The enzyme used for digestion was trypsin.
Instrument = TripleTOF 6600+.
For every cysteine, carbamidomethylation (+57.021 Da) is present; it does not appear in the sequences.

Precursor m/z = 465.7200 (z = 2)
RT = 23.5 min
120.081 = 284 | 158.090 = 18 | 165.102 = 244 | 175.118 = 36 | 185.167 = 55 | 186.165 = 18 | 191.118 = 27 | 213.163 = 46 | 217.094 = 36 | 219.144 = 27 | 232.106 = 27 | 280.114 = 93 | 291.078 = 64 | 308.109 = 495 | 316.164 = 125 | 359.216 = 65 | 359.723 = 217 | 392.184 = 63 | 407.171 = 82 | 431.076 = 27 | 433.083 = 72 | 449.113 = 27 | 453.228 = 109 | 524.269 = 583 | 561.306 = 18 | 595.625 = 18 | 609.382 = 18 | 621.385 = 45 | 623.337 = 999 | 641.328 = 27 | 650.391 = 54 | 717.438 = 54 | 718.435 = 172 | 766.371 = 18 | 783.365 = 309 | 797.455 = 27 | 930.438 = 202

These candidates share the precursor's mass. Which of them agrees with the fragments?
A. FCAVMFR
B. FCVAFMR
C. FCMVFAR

B; FCVAFMR. Looking at matched b and y ions, we get 6 for A, 8 for B and 5 for C.

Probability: 0.99
Matched peaks: imm F (120.08), y1-17 (158.09), y1 (175.12), a2 (280.11), b2 (308.11), y6^2+ (392.18), b3 (407.17), y3 (453.23), y4 (524.27), y5 (623.34), y6 (783.37), prec (930.44)